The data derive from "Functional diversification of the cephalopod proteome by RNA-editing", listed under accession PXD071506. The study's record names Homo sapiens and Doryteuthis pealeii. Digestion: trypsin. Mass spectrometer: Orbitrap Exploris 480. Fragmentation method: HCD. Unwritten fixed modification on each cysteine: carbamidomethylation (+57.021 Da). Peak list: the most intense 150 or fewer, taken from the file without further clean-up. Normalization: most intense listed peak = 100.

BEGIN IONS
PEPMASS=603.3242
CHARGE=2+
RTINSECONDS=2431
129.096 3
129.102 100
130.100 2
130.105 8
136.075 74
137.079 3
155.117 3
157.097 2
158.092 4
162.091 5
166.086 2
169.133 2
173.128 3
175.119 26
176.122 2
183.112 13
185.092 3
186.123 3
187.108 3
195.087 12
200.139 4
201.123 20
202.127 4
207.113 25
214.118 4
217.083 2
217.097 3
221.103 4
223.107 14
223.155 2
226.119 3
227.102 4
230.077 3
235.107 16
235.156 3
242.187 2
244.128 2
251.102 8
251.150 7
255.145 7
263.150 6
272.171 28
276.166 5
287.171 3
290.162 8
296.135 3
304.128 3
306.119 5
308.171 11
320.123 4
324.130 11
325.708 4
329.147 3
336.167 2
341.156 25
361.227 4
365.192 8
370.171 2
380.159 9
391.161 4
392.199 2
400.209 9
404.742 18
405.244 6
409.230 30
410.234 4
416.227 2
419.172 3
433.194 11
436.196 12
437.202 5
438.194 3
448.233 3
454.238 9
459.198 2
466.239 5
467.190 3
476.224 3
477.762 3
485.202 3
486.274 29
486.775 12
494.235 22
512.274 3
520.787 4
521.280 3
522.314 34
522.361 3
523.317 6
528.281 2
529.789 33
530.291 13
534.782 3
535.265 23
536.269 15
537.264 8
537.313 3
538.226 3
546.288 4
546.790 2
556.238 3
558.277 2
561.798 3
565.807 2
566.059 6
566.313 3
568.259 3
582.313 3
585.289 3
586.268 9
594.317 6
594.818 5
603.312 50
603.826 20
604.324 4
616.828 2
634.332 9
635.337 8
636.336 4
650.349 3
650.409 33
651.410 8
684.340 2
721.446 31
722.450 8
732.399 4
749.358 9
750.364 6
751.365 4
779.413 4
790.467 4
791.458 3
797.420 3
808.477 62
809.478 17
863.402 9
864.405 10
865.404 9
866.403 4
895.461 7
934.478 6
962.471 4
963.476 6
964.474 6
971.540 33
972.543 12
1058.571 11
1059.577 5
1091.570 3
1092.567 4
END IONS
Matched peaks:
m/z 175.12: y1 +R
m/z 272.17: y2 +P
m/z 409.23: y3 +H
m/z 522.31: y4 +I
m/z 650.41: y5 +K
m/z 325.71: y5 2+
m/z 721.45: y6 +A
m/z 361.23: y6 2+
m/z 808.48: y7 +S
m/z 404.74: y7 2+
m/z 971.54: y8 +Y
m/z 486.27: y8 2+
m/z 1058.57: y9 +S
m/z 529.79: y9 2+
m/z 235.11: b2 +FS
m/z 485.20: b4 +YS
m/z 556.24: b5 +A
m/z 684.34: b6 +K
m/z 797.42: b7 +I
m/z 934.48: b8 +H
m/z 158.09: y1-NH3
m/z 255.15: y2-NH3
m/z 392.20: y3-NH3
m/z 790.47: y7-H2O
m/z 791.46: y7-NH3
m/z 477.76: y8-NH3 2+
m/z 520.79: y9-H2O 2+
m/z 521.28: y9-NH3 2+
m/z 217.10: b2-H2O
m/z 380.16: b3-H2O
m/z 467.19: b4-H2O
m/z 538.23: b5-H2O
m/z 779.41: b7-H2O
m/z 207.11: a2
m/z 370.17: a3
m/z 594.32: precursor-H2O 2+
m/z 200.14: internal-AK
m/z 223.11: internal-SY-CO
m/z 223.16: internal-IH-CO
m/z 242.19: internal-KI
m/z 251.10: internal-SY
m/z 251.15: internal-IH
m/z 287.17: internal-SAK
m/z 136.08: immonium Y
m/z 137.08: immonium Y isotope
m/z 176.12: y1 isotope
m/z 405.24: y7 2+ isotope
m/z 410.23: y3 isotope
m/z 486.78: y8 2+ isotope
m/z 523.32: y4 isotope
m/z 530.29: y9 2+ isotope
m/z 594.82: precursor-H2O 2+ isotope
m/z 651.41: y5 isotope
m/z 722.45: y6 isotope
m/z 809.48: y7 isotope
m/z 972.54: y8 isotope
m/z 1059.58: y9 isotope
Possible peptides:
#1 FSYSAKIHPR [firm, 99%]
Modified residues: none | Molecular formula: C56H84N16O14 | Theoretical neutral mass: 1204.6353 Da | Error: -1.2 ppm | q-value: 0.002